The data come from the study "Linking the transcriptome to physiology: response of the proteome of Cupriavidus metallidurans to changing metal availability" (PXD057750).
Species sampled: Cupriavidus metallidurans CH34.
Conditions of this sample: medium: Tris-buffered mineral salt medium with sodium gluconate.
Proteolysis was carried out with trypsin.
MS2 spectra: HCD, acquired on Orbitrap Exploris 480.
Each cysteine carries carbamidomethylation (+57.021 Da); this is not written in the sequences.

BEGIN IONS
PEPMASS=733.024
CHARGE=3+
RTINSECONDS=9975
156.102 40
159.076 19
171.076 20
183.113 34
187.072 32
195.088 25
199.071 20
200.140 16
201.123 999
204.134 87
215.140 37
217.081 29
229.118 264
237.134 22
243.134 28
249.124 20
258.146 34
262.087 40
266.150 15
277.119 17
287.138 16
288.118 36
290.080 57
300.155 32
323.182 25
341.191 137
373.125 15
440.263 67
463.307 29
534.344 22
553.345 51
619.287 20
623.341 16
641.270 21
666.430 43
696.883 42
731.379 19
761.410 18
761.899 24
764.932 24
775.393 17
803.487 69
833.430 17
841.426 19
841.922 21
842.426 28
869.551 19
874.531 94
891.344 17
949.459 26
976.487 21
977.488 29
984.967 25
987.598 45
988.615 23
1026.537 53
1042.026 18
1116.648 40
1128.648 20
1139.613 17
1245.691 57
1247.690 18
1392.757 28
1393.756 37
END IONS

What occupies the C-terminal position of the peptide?
That is lysine (K).

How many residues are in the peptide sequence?
Peptide length = 19 residues.

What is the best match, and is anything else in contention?
DIADTCEFEEIAHLLVHGK (very high, 99%)

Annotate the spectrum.
a2: 201.123
b2: 229.118
y3: 341.191
y8: 874.531
y2: 204.134
y7: 803.487
y4: 440.263
CE internal: 290.080
y11: 1245.691
y5: 553.345
y9: 987.598
y6: 666.430
y12++: 696.883
y10: 1116.648
TC internal: 262.087
EI-CO internal: 215.140
y12 isotope: 1393.756
ADT internal: 288.118
AD internal: 187.072
b3: 300.155
DT internal: 217.081
EI internal: 243.134
y12: 1392.757
y14++ 2nd isotope: 842.426
y16++: 949.459
y17++: 984.967
y3-H2O: 323.182
HG internal: 195.088
VH internal: 237.134
y14++ isotope: 841.922
EF-CO internal: 249.124
DT-H2O internal: 199.071
AD-CO internal: 159.076
y14++: 841.426
y13++: 761.410
EF internal: 277.119
y11++: 623.341